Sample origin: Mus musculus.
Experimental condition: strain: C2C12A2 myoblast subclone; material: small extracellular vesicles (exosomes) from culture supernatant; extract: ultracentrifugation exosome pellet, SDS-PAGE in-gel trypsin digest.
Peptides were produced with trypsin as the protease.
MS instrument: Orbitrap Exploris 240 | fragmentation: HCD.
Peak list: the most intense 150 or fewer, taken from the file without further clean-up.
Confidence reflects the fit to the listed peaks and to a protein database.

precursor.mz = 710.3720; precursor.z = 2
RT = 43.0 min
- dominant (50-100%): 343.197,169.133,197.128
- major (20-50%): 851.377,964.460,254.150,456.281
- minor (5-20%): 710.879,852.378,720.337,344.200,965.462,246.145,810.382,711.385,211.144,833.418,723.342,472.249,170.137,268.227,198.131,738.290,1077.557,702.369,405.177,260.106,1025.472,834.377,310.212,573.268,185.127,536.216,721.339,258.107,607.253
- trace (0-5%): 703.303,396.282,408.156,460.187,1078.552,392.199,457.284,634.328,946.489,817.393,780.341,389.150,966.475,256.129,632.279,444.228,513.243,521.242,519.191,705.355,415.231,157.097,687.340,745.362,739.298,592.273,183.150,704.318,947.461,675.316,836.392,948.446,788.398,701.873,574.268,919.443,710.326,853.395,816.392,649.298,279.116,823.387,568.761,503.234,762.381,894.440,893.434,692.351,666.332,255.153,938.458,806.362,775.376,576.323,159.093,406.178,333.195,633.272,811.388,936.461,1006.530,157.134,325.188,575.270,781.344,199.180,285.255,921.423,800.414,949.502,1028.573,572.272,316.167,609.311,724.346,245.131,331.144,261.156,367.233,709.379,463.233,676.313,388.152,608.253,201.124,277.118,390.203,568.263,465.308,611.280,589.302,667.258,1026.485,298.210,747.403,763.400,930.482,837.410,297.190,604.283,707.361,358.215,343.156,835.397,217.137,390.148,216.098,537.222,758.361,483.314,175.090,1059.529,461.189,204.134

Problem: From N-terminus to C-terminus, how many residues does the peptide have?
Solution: Number of residues: 13.

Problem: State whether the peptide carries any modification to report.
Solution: No, none to report.

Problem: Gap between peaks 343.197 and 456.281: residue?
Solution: They sit 113.084 apart, and that matches leucine or isoleucine (L/I) (residue mass 113.084).

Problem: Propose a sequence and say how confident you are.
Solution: LAMQEFMILPVGA
Conf.: very high, 99%
Close rivals: none

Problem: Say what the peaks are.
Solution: 343.20 -> y4, 851.38 -> b7, 964.46 -> b8, 254.15 -> internal-PVG, 456.28 -> y5, 852.38 -> b7+i, 720.34 -> b6, 344.20 -> y4+i, 965.46 -> b8+i, 246.15 -> y3, 405.18 -> internal-QEF, 310.21 -> internal-LPV, 573.27 -> b5, 185.13 -> b2, 536.22 -> internal-MQEF, 721.34 -> b6+i, 408.16 -> internal-EFM, 460.19 -> internal-AMQE, 392.20 -> internal-FMI, 457.28 -> y5+i, 389.15 -> internal-MQE, 444.23 -> b4, 521.24 -> internal-EFMI, 574.27 -> b5+i, 823.39 -> a7, 255.15 -> internal-PVG+i, 406.18 -> internal-QEF+i, 936.46 -> a8, 157.13 -> a2, 325.19 -> y4-H2O, 575.27 -> b5+2i, 316.17 -> b3, 331.14 -> internal-AMQ, 367.23 -> internal-LPVG, 358.22 -> internal-MIL, 390.15 -> internal-EFM-H2O, 537.22 -> internal-MQEF+i, 1059.53 -> b9-H2O, 461.19 -> internal-AMQE+i

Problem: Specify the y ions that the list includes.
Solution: y3, y4 and y5.